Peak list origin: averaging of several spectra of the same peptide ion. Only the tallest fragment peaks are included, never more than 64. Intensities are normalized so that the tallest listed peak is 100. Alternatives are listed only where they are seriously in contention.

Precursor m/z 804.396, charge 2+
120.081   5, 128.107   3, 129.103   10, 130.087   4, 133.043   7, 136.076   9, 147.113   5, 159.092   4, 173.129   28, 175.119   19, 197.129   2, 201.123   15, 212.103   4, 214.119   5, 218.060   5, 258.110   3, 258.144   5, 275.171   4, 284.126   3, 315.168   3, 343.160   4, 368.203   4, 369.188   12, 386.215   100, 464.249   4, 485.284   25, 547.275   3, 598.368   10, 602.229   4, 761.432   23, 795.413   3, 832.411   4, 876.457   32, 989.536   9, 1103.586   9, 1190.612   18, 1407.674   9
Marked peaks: 175.119 y(1) | 386.215 y(3) | 485.284 y(4) | 598.368 y(5) | 761.432 y(6) | 876.457 y(7) | 989.536 y(8) | 1103.586 y(9) | 1190.612 y(10) | 1407.674 y(12) | 201.123 b(2) | 258.144 b(3) | 368.203 y(3)-H2O | 369.188 y(3)-NH3 | 602.229 b(6)-NH3 | 173.129 a(2) | 197.129 internal-VP | 212.103 internal-PN | 218.060 internal-GC(+57.02) | 315.168 internal-SNI | 343.160 internal-NID | 133.043 imm. C(cam) | 136.076 imm. Y
Possible identities:
1) SLGC(+57.02)SNIDYLVPNR, 0.99
Mods: carbamidomethylation on C4 | Elemental formula: C68H110N20O23S | Theoretical neutral mass: 1606.7773 Da | Intensity explained: 85% | Backbone bonds with an ion: 11 of 13

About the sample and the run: The biological material was derived from Escherichia coli. The fragments were produced by HCD.